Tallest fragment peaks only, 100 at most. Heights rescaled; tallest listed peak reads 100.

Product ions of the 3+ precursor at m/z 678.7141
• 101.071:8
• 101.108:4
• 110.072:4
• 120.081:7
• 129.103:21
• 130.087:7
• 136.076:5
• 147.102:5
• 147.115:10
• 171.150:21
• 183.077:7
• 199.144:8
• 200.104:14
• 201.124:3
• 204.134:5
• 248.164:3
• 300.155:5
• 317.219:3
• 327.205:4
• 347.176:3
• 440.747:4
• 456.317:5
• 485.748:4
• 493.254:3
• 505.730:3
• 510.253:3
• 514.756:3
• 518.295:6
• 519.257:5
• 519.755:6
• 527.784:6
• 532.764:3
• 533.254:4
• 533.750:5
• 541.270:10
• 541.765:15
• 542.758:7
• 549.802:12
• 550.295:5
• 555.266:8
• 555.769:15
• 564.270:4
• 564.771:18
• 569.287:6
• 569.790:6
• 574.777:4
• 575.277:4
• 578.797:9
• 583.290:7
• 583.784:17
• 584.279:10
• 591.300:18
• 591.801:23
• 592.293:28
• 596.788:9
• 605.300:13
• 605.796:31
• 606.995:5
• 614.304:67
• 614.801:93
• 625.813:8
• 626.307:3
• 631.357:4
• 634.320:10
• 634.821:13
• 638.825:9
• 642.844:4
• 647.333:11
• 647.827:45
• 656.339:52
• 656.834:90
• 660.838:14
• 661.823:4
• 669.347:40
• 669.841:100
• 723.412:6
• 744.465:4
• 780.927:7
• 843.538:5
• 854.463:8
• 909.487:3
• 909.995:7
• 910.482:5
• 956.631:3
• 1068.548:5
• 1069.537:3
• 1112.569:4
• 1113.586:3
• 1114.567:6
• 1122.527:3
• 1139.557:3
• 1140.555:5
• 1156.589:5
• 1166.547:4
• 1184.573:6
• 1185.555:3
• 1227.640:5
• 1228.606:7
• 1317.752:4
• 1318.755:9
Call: VVQFDAGSHHLVLLSNLGK
Match probability: 90%
Share of listed intensity explained: 13% | Bonds covered: 12 of 18 | Protein match: Protein FMP25, mitochondrial (FMP25, Q08023) | Location: 297-315 | Neutral mass: 2033.120 Da
What each peak is: y1 147.115, y2 204.134, y3 317.219, y5 518.295, y7 744.465, y8 843.538, y9 956.631, y12 1317.752, y14 2+ 723.412, y15 2+ 780.927, y16 2+ 854.463, b2 199.144, b3 327.205, y1-H2O 129.103, y1-NH3 130.087, y17-H2O 2+ 909.487, y17-NH3 2+ 909.995, a2 171.150, immonium Q 101.071, immonium K 101.108, immonium H 110.072, immonium F 120.081

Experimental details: Biological source: Saccharomyces cerevisiae. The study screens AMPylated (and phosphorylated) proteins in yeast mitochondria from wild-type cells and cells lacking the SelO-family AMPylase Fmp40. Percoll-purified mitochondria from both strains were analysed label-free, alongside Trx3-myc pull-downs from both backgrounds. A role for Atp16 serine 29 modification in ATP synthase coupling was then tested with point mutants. Experimental condition: material: mitochondria; genotype: fmp40 deletion; method: Orbitrap Exploris 480, DDA positive mode. For digestion, trypsin was used. MS2 fragmentation method: HCD.